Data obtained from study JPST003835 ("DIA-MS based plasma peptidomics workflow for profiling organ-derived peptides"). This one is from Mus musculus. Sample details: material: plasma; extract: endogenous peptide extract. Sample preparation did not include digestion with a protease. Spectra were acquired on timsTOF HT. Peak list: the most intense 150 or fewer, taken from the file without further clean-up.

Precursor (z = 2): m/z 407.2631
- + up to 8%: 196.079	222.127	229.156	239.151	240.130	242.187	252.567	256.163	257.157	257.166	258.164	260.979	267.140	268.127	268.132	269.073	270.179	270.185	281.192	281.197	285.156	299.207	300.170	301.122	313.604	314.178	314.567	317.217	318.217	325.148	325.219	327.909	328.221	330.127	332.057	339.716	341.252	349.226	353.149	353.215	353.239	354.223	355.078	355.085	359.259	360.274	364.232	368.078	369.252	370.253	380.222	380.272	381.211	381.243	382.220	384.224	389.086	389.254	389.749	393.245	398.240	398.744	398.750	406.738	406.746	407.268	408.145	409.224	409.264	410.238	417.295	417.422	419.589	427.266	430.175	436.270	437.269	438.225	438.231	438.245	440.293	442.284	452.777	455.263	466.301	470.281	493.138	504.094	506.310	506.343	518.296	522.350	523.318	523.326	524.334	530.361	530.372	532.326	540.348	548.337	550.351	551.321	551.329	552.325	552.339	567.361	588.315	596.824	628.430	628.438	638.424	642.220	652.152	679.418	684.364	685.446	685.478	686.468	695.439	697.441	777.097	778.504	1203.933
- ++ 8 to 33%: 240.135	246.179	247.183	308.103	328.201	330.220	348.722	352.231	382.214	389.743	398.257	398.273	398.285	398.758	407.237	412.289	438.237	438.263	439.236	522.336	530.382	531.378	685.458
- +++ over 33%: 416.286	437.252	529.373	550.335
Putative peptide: QGVLGIKV
Match probability: 99%
Molecular formula: C37H68N10O10
Calculated mass: 812.5120 Da
Bond coverage: 7 of 7
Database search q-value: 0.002
Protein's organism: Mus musculus
Measured neutral mass: 812.512 Da
Fragment assignments: 246.179 y2, 359.259 y3, 416.286 y4, 529.373 y5, 628.438 y6, 685.458 y7, 285.156 b3, 398.240 b4, 455.263 b5, 348.722 b7++, 229.156 y2-NH3, 341.252 y3-H2O, 398.273 y4-H2O, 267.140 b3-H2O, 268.132 b3-NH3, 380.222 b4-H2O, 381.211 b4-NH3, 437.252 b5-H2O, 438.237 b5-NH3, 550.335 b6-H2O, 551.329 b6-NH3, 679.418 b7-NH3, 339.716 b7-H2O++, 257.157 a3, 427.266 a5, 398.257 p-H2O++, 398.750 p-NH3++, 242.187 internal IK, 270.179 internal GVL, 299.207 internal GIK, 412.289 internal LGIK, 247.183 y2 M+1, 349.226 b7++ M+1, 530.372 y5 M+1, 530.382 y5 M+1, 686.468 y7 M+1